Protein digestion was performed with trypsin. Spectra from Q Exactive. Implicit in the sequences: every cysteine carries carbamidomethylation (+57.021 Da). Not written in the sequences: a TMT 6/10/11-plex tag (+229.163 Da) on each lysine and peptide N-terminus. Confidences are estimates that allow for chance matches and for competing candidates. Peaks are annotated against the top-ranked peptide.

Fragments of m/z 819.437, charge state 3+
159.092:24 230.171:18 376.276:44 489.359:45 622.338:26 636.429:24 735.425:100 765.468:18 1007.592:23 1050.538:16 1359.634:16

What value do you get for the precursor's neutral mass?
Neutral mass = 3 × (m/z − 1.00728) = 2455.289 Da.

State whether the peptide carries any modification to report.
The answer is no.

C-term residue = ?
K, lysine.

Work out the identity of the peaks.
{"y1 +K": 376.276, "y2 +L": 489.359, "y3 +F": 636.429, "y4 +E": 765.468, "y6 +LE": 1007.592, "b4": 622.338, "b5 +L": 735.425, "b7 +WE": 1050.538, "imm(W)": 159.092, "tag ion": 230.171}

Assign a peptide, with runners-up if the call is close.
FSSALWENEGVLEEFLK, confident, 99%

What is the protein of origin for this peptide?
Dehydrogenase/reductase (SDR family) member 4 (dhrs4, F1Q8N0), residues 217 to 233.

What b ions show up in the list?
b4, b5 and b7.

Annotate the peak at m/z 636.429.
m/z 636.429, ion y3, the last 3 residues (FLK), charge 1+.